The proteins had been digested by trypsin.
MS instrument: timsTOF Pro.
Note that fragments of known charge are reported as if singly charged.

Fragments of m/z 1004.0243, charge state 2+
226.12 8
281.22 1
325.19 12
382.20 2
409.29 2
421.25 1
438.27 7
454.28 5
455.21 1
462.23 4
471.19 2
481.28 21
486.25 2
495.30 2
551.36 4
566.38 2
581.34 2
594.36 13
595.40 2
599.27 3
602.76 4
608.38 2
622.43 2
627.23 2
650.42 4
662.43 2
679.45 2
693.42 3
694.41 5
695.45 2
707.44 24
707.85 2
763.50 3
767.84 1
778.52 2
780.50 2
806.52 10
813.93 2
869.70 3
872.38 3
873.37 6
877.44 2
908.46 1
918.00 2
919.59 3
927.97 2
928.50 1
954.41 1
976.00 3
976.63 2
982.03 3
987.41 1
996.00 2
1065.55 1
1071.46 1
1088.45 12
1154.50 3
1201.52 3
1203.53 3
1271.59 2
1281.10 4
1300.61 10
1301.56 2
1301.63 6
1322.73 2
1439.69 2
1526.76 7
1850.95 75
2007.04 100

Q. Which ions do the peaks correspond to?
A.
ion	m/z
y4	462.23
y5 +H	599.27
y8 +GES	872.38
y9 +D	987.41
y10 +T	1088.45
y11 +I	1201.52
y12 +V	1300.61
y14 +LI	1526.76
y16^2+ +QV	877.44
y17 +P	1850.95
b4	382.20
b5 +V	481.28
b6 +L	594.36
b7 +I	707.44
b8 +V	806.52
b9 +I	919.59
a7	679.45
a8	778.52
parent	2007.04
int. PQ	226.12
int. VPQ	325.19
int. PQVLI	551.36
int. PQVLIV	650.42

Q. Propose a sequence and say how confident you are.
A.
1. GVPQVLIVITDGESHDAEK (very high)

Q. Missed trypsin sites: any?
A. None.